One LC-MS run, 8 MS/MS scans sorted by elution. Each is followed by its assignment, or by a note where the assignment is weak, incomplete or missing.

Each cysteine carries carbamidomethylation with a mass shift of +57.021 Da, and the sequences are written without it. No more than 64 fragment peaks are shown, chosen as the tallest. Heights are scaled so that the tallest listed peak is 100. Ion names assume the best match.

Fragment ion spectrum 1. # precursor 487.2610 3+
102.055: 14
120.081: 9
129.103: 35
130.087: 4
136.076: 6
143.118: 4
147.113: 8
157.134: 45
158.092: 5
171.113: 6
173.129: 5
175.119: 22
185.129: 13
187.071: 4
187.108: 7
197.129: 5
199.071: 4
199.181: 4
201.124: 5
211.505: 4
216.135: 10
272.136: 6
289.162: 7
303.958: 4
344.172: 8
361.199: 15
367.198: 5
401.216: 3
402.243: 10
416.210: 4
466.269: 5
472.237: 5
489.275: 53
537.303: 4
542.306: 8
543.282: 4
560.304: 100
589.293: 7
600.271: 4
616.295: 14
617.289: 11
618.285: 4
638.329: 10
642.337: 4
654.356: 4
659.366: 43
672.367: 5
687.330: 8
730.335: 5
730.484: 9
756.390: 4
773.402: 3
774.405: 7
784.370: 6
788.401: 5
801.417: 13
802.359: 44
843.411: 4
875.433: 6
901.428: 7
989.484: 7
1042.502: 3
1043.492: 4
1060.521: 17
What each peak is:
175.119 y1 +R
361.199 y2 +W
560.304 y4 +AQ
659.366 y5 +V
788.401 y6 +E
875.433 y7 +S
989.484 y8 +N
1060.521 y9 +A
638.329 y11(2+) +SK
185.129 b2 +AL
672.367 b7
801.417 b8 +E
401.216 b8(2+)
158.092 y1-NH3
344.172 y2-NH3
472.237 y3-NH3
272.136 y4-NH3(2+)
642.337 y5-NH3
1042.502 y9-H2O
1043.492 y9-NH3
654.356 b7-H2O
157.134 a2
143.118 internal-VA-CO
171.113 internal-VA
173.129 internal-LS-CO
201.124 internal-LS
216.135 internal-SK
102.055 imm. E
Rank 1: ALSKANSEVAQWR, probability 0.99
Molecular formula: C63H102N20O20
Explained intensity: 54%
Backbone bonds with an ion: 9 of 12
Observed mass: 1458.761 Da
Residues the ladder does not order: A1-L2, S3-K4, A10-Q11
Probably co-isolated: KATDAEADVASLNR/3 at m/z 487.58, with y2 289.162, b6 616.295, b7 687.330, b8 802.359, b9 901.428

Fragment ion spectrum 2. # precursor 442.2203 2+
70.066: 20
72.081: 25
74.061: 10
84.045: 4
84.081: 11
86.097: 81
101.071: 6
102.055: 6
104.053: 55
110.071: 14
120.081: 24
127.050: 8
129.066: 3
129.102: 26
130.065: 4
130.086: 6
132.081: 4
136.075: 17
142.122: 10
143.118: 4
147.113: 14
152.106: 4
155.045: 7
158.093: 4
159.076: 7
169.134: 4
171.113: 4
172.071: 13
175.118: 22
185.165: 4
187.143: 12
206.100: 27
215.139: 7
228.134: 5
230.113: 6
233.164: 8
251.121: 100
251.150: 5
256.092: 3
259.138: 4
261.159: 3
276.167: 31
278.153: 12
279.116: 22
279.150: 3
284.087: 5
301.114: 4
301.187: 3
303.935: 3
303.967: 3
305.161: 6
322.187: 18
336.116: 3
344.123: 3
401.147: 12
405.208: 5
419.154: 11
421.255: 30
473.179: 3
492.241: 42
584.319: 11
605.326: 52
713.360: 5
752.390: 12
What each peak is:
175.118 y1 +R
276.167 y2 +T
405.208 y3 +E
492.241 y4 +S
605.326 y5 +I
752.390 y6 +F
279.116 b2 +MF
158.093 y1-NH3
259.138 y2-NH3
251.121 a2
233.164 internal-FI-CO
261.159 internal-FI
74.061 imm. T
84.045 imm. E-H2O
86.097 imm. L/I
102.055 imm. E
104.053 imm. M
120.081 imm. F
Rank 1: MFISETR, probability 0.99
Molecular formula: C38H62N10O12S
Explained intensity: 54%
Backbone bonds with an ion: 6 of 6
From protein: Titin (Ttn, A2ASS6)
Position in protein: 3211-3217
Species: Mus musculus
Observed mass: 882.426 Da
Residues the ladder does not order: none
Probably co-isolated: GNEYVFR/2 at m/z 442.72, with b2 172.071, b3 301.114, y2 322.187, y3 421.255, y4 584.319, y5 713.360

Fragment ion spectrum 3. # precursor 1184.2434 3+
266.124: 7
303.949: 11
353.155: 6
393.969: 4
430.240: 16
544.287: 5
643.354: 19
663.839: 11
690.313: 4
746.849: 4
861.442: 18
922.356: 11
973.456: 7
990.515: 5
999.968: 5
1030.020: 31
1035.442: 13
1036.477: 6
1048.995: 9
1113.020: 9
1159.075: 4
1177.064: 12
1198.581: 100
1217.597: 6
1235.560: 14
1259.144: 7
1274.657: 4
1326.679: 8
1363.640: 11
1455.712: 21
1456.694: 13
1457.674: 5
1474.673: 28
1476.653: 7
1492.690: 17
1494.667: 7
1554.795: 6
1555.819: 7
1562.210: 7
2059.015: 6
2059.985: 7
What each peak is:
430.240 y4
544.287 y5 +N
643.354 y6 +V
973.456 y9 +SQD
1198.581 y11 +PQ
1326.679 y12 +K
663.839 y12(2+)
1455.712 y13 +E
1554.795 y14 +V
2059.015 y18
1030.020 y18(2+)
266.124 b3 +AGH
353.155 b4 +S
922.356 b9
1035.442 b10 +L
1235.560 b12 +TV
1363.640 b13 +K
1492.690 b14 +E
746.849 b14(2+)
1113.020 b20(2+)
1177.064 b21(2+) +K
1474.673 b14-H2O
Rank 1: AGHSQCSGHLTVKEPPYFVEKPQSQDVNPGTR, probability 0.90
Molecular formula: C153H236N46O50S
Explained intensity: 72%
Backbone bonds with an ion: 15 of 31
From protein: Titin (Ttn, A2ASS6)
Position in protein: 5641-5672
Species: Mus musculus
Observed mass: 3549.708 Da
Residues the ladder does not order: A1-H3, Q5-H9, T11-V12, P15-F18, P22-Q23, S24-D26, P29-R32

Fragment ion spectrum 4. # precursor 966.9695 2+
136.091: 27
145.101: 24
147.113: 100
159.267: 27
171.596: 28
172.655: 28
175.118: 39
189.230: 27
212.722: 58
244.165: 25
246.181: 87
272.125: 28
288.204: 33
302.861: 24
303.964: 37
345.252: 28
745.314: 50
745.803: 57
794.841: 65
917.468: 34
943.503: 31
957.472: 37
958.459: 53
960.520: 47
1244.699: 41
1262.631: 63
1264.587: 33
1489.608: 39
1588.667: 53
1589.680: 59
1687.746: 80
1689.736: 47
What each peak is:
147.113 y1 +K
246.181 y2 +V
345.252 y3 +V
1244.699 y10
1489.608 b13
745.314 b13(2+)
1588.667 b14 +V
794.841 b14(2+)
1687.746 b15 +V
958.459 parent-NH3(2+)
1589.680 b14 isotope
Rank 1: NEGGESDWVRTEEVVVK, probability 0.90
Molecular formula: C82H129N23O31
Explained intensity: 46%
Backbone bonds with an ion: 5 of 16
From protein: Titin (Ttn, A2ASS6)
Position in protein: 19968-19984
Species: Mus musculus
Observed mass: 1931.924 Da
Residues the ladder does not order: N1-D7, W8-E13

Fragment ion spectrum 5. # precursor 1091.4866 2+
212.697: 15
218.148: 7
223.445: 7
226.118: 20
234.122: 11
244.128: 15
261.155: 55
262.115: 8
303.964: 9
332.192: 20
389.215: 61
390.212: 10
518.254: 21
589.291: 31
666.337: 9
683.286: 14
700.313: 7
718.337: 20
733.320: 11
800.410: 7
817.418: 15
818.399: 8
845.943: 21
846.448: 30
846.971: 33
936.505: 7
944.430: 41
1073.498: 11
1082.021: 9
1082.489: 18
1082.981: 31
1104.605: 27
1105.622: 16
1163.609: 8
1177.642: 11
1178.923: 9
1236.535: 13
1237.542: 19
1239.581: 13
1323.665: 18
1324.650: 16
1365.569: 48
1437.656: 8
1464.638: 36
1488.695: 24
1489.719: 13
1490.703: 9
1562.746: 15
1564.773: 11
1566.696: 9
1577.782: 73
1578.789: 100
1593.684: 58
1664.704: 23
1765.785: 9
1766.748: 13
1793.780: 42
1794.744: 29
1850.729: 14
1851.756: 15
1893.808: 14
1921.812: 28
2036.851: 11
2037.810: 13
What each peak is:
261.155 y2 +NK
332.192 y3 +A
389.215 y4 +G
518.254 y5 +E
589.291 y6 +A
718.337 y7 +E
817.418 y8 +V
262.115 b2 +NF
666.337 b5 +FTR
944.430 b7 +YD
1236.535 b9 +YE
1365.569 b10 +E
683.286 b10(2+)
1464.638 b11 +V
1593.684 b12 +E
1664.704 b13 +A
1793.780 b14 +E
1921.812 b16 +GA
244.128 y2-NH3
700.313 y7-H2O
234.122 a2
1082.489 parent-H2O(2+)
1082.981 parent-NH3(2+)
1237.542 b9 isotope
Rank 1: NFFTRYDYEEVEAEGANK, probability 0.99
Molecular formula: C97H136N24O34
Explained intensity: 48%
Backbone bonds with an ion: 11 of 17
From protein: Phosphoglucomutase-1 (Pgm1, Q9D0F9)
Position in protein: 423-440
Species: Mus musculus
Observed mass: 2180.959 Da
Residues the ladder does not order: N1-F2, F3-R5, Y6-D7, Y8-E9, N17-K18

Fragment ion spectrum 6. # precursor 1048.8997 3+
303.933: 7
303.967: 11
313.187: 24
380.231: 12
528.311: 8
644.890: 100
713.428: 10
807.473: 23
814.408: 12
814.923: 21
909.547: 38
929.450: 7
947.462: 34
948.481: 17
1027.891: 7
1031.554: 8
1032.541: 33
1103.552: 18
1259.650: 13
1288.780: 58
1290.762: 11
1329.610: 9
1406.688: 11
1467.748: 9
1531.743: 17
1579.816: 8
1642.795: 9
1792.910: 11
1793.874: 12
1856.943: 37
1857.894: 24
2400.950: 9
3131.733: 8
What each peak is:
713.428 y6
909.547 y8 +PV
1288.780 y12
644.890 y12(2+)
807.473 y15(2+) +PID
313.187 b3 +SKP
528.311 b5 +SK
1531.743 b14
1467.748 b14-CH4SO
1792.910 b17-CH4SO
380.231 internal-PPGK
Rank 1: SKPSKPSEPM(+15.99)FALDPIDPPGKPVPLNITR, probability 0.60
Observed mass: 3143.677 Da

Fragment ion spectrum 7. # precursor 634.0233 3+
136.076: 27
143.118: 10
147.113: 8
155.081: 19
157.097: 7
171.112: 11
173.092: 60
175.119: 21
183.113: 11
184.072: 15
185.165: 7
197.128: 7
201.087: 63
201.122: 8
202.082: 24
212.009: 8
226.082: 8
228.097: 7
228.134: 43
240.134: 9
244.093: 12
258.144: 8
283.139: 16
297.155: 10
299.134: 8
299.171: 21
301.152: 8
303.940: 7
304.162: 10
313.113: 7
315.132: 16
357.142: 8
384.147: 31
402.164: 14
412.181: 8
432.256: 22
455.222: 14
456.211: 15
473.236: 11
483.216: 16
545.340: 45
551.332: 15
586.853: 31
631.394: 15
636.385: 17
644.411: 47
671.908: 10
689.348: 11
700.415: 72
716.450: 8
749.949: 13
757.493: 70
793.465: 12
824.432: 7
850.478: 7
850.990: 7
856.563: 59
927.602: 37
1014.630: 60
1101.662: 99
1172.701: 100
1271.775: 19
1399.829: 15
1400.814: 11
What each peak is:
175.119 y1 +R
304.162 y2 +E
432.256 y3 +K
545.340 y4 +I
644.411 y5 +V
757.493 y6 +L
856.563 y7 +V
927.602 y8 +A
1014.630 y9 +S
1101.662 y10 +S
551.332 y10(2+)
1172.701 y11 +A
586.853 y11(2+)
1271.775 y12 +V
636.385 y12(2+)
671.908 y13(2+) +A
1399.829 y14 +G
700.415 y14(2+)
749.949 y15(2+) +V
793.465 y16(2+) +S
850.478 y17(2+) +N
201.087 b2 +AE
315.132 b3 +N
402.164 b4 +S
384.147 b4-H2O
483.216 b5-H2O
173.092 a2
143.118 internal-AV-CO
157.097 internal-VG
171.112 internal-AV
184.072 internal-NS-H2O
202.082 internal-NS
226.082 internal-EN-H2O
228.134 internal-VGA
240.134 internal-KE-H2O
244.093 internal-EN
258.144 internal-KE
283.139 internal-NSV-H2O
299.171 internal-GAVA
301.152 internal-NSV
Rank 1: AENSVGAVASSAVLVIKER, probability 0.99
Molecular formula: C81H142N24O28
Explained intensity: 82%
Backbone bonds with an ion: 17 of 18
From protein: Titin (Ttn, A2ASS6)
Position in protein: 7982-8000
Species: Mus musculus
Observed mass: 1899.048 Da
Residues the ladder does not order: A1-E2

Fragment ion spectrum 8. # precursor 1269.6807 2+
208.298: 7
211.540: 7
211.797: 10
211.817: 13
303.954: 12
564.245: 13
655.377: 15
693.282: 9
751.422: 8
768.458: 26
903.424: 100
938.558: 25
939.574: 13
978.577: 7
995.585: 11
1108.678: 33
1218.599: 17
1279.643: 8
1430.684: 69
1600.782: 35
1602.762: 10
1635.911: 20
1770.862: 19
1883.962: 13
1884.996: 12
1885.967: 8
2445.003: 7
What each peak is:
564.245 y4
693.282 y5 +E
903.424 y7 +PI
1218.599 y10 +TTI
1430.684 y12 +PD
1600.782 y14 +GL
1770.862 y16 +GL
1883.962 y17 +I
655.377 b6
768.458 b7 +I
938.558 b9 +GL
995.585 b10 +G
1108.678 b11 +L
1635.911 b16
751.422 b7-NH3
978.577 b10-NH3
Rank 1: VKAENIIGLGLPDTTIPIECQEK, probability 0.90
Molecular formula: C111H188N28O37S
Explained intensity: 80%
Backbone bonds with an ion: 9 of 22
From protein: Titin (Ttn, A2ASS6)
Position in protein: 19271-19293
Species: Mus musculus
Observed mass: 2537.347 Da
Residues the ladder does not order: V1-I6, G8-L9, P12-D13, T14-I16, P17-I18, C20-K23

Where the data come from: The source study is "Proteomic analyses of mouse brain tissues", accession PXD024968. The sample was taken from Mus musculus. Proteins were cut into peptides with trypsin. Instrument = Q Exactive HF; fragmentation = HCD.